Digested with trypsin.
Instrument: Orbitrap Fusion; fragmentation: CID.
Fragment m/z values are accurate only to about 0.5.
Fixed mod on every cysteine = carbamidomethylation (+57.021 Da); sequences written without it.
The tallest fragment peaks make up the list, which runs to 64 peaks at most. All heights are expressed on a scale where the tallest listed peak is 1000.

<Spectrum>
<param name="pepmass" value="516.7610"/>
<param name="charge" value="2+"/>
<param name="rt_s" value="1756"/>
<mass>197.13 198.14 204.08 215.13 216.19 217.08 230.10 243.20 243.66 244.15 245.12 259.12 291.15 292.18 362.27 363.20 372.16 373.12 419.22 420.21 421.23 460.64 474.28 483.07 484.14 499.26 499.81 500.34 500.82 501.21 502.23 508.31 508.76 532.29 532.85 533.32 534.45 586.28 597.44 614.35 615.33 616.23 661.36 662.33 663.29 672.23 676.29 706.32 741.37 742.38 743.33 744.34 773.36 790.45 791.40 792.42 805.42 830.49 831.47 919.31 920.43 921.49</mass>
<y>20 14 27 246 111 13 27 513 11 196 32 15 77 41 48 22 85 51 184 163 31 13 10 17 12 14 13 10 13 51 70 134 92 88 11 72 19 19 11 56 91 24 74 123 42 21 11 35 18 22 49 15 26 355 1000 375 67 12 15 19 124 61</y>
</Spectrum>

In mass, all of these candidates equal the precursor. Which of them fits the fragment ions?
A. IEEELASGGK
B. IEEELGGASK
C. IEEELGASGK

Answer C: IEEELGASGK. The counts of b and y ions that match are 11 for A, 11 for B and 14 for C.

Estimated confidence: 0.99
Ion assignments:
204.08	y2
215.13	a2
243.20	b2
291.15	y3
362.27	y4
372.16	b3
419.22	y5
501.21	b4
532.29	y6
614.35	b5
661.36	y7
742.38	b7
773.36	y8-NH3
790.45	y8